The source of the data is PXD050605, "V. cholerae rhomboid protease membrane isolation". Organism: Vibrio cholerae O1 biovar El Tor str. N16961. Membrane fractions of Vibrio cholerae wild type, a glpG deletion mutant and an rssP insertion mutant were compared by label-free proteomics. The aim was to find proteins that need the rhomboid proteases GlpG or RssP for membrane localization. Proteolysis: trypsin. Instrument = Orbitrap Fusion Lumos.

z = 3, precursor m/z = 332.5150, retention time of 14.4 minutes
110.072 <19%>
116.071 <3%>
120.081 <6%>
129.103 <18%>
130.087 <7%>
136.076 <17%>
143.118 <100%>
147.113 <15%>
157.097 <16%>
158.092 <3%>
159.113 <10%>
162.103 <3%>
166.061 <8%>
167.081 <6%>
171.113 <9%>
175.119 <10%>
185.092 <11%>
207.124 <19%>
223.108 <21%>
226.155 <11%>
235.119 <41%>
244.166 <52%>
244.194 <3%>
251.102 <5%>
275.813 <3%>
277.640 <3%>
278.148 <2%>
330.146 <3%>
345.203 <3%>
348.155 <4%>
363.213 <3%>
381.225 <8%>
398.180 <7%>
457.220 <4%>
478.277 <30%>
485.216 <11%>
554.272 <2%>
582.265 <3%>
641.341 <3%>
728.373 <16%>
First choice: GLPSYPHPK, probability 0.99
Modified residues: none | Formula: C47H70N12O12 | Precursor mass error: -0.4 ppm | Matched intensity: 88% | Cleavages seen: 7 of 8 | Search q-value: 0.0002 | Protein: Pyruvate dehydrogenase E1 component (VC_2414, Q9KPF4) | Residues: 172-180 | Order taken from the database: G1-L2
Fragment ions: imm(H) (110.072) | y(1)-H2O (129.103) | y(1)-NH3 (130.087) | imm(Y) (136.076) | a(2) (143.118) | y(1) (147.113) | int(PS-CO) (157.097) | int(PS-H2O) (167.081) | b(2) (171.113) | int(PS) (185.092) | int(PH-CO) (207.124) | int(SY-CO) (223.108) | y(2)-H2O (226.155) | int(PH) (235.119) | y(2) (244.166) | int(SY) (251.102) | y(7) 3+ (275.813) | int(PSY-H2O) (330.146) | int(PSY) (348.155) | y(3)-H2O (363.213) | y(3) (381.225) | int(YPH) (398.180) | y(4) (478.277) | int(SYPH) (485.216) | int(PSYPH) (582.265) | y(5) (641.341) | y(6) (728.373)